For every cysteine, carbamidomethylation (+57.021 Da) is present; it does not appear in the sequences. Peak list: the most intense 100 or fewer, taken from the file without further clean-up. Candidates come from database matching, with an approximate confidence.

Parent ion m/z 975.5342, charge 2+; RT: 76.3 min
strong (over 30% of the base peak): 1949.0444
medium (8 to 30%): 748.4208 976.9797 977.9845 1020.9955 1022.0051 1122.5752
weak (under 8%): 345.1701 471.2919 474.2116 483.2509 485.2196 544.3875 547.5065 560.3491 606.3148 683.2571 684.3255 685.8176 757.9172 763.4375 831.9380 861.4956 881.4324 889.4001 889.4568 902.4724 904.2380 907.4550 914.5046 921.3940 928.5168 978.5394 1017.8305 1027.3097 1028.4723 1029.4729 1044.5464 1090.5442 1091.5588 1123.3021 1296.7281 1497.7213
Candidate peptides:
- TDKENIFQIISTSNLVK	90%
PTMs: none
Theoretical neutral mass: 1949.0470 Da
Share of listed intensity explained: 13%
Protein: NERD domain protein (Fjoh_3691, A5FDL0)
Location: 182-198
Measured neutral mass: 1949.054 Da
Order taken from the database: T1-K3, N5-I9, S11-T12, S13-V16
Fragment annotation: 345.17 is b3; 474.21 is b4; 560.35 is y5; 684.33 is b6-NH3; 748.42 is y7; 861.50 is y8; 902.47 is b16^2+

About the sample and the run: Species: Flavobacterium johnsoniae. Sample details: medium: CYE medium. The enzyme used for digestion was trypsin. The data come from timsTOF Pro.